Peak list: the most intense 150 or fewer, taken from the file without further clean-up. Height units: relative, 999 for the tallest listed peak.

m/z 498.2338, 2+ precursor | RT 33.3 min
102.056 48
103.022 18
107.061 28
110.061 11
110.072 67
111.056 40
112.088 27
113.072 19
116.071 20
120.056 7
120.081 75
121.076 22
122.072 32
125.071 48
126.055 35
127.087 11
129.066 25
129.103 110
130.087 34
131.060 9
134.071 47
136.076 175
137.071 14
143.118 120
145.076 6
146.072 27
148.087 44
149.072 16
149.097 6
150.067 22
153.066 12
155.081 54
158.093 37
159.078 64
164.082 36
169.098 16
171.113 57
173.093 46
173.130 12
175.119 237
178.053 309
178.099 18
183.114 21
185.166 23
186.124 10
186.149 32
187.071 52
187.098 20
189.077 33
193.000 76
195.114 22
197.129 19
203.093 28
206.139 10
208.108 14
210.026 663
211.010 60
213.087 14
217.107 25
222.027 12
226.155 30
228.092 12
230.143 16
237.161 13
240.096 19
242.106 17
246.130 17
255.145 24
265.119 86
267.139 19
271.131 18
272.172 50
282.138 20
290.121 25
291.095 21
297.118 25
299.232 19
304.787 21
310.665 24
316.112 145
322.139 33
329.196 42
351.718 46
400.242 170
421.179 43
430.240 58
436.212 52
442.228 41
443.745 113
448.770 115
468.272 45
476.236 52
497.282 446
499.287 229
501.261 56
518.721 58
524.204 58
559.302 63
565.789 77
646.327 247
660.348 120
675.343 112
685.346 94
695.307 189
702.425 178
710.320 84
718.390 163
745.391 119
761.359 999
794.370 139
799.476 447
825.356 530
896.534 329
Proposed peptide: AVDSFM(ox)GPR (prob. 99%)
Mods: oxidation on M6
Share of listed intensity explained: 27%
Cleavages seen: 4 of 8
Protein match: CHCH domain-containing protein (CHLRE_02g146700v5, A0A2K3E3V3)
Position in protein: 104-112
Species: Chlamydomonas reinhardtii
Observed mass: 994.453 Da
Order not shown by the fragments: A1-V2, D3-M6
Peak annotations:
112.09  imm R-NH3
120.08  imm F
143.12  a2
158.09  y1-NH3
171.11  b2
175.12  y1
255.15  y2-NH3
272.17  y2
329.20  y3
559.30  y5-CH4SO
646.33  y6-CH4SO
761.36  y7-CH4SO
825.36  y7

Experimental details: Sampled organism(s): Chlamydomonas reinhardtii. Sample details: material: isolated lipid droplets; treatment: nitrogen starvation; genotype: abhd1-1 knockout. Enzyme used for proteolysis: trypsin. Which instrument? Q Exactive HF.